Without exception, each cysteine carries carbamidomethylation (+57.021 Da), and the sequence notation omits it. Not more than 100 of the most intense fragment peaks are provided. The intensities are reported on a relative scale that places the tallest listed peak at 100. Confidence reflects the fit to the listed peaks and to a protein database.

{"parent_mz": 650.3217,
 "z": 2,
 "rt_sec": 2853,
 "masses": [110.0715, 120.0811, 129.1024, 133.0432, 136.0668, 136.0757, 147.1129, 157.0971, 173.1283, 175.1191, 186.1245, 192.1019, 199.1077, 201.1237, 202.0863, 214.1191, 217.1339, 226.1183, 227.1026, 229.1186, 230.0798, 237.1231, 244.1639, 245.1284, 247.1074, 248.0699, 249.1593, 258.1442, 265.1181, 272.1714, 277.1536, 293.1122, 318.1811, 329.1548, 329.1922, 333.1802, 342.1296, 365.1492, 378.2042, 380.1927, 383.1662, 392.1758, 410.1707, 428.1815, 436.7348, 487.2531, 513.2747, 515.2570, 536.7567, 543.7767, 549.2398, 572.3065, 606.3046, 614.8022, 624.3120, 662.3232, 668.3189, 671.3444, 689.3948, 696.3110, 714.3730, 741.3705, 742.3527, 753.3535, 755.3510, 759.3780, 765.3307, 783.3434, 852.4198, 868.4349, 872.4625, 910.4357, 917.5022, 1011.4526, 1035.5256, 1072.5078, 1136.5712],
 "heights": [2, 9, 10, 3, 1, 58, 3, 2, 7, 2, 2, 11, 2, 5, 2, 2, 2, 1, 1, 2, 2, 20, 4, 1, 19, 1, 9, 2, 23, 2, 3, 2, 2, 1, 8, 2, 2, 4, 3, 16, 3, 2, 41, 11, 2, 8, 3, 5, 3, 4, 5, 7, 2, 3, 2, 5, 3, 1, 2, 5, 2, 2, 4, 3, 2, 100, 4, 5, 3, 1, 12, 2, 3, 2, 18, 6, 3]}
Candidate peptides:
- YTYLPFGEGPR (confidence 99%)
Mods: none; Chemical formula: C62H86N14O17; Calculated mass: 1298.6295 Da; Precursor error: -0.5 ppm; Share of listed intensity explained: 70%; Backbone bonds with an ion: 9 of 10; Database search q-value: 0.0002; Measured neutral mass: 1298.629 Da
What each peak is:
m/z 759.3780: y7
m/z 136.0757: immonium Y
m/z 410.1707: b3-H2O
m/z 265.1181: b2
m/z 237.1231: a2
m/z 247.1074: b2-H2O
m/z 1035.5256: y9
m/z 380.1927: y7 2+
m/z 872.4625: y8
m/z 428.1815: b3
m/z 249.1593: int(YL-CO)
m/z 120.0811: immonium F
m/z 329.1922: y3
m/z 515.2570: y5
m/z 662.3232: y6
m/z 742.3527: y7-NH3
m/z 277.1536: int(YL)
m/z 378.2042: int(TYL)
m/z 1136.5712: y10
m/z 175.1191: y1
m/z 217.1339: int(PF-CO)
m/z 436.7348: y8 2+
m/z 741.3705: y7-H2O
m/z 272.1714: y2
m/z 245.1284: int(PF)

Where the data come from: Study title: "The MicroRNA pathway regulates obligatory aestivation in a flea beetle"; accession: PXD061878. The sample under study is from Psylliodes chrysocephalus. Sample conditions: material: whole body, adult females (pool of 4). Digestion protease: trypsin. Tandem mass spectra were obtained on Q Exactive by means of HCD fragmentation.